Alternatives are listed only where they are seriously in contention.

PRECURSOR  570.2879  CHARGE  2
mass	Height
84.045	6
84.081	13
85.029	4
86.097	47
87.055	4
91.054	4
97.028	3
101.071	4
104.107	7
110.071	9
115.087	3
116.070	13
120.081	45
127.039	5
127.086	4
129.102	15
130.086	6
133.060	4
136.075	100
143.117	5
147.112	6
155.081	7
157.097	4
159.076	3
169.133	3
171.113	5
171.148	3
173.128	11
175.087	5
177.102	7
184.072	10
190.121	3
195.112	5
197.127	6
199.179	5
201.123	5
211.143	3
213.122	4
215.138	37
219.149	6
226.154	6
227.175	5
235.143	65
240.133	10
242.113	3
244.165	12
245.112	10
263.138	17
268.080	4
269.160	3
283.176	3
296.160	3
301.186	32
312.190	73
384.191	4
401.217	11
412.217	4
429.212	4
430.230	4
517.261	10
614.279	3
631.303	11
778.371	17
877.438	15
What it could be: {"YVVFNSEGPK": "secure, 99%"}
Precursor mass error: -4.1 ppm
Bond coverage: 8 of 9
Marked peaks:
imm. E-H2O 84.045
imm. K-NH3 84.081
imm. N 87.055
imm. F 120.081
int. GP-CO 127.086
y1-H2O 129.102
y1-NH3 130.086
imm. Y 136.075
y1 147.112
int. GP 155.081
y2-H2O 226.154
a2 235.143
y2 244.165
b2 263.138
y3-H2O 283.176
y3 301.186
y4-H2O 412.217
y4 430.230
y5 517.261
y6-NH3 614.279
y6 631.303
y7 778.371
y8 877.438

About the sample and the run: Sample source (organism): Aspergillus niger. Sample details: extract: tryptic peptides. The protease used was trypsin. The peptides were measured on Q Exactive.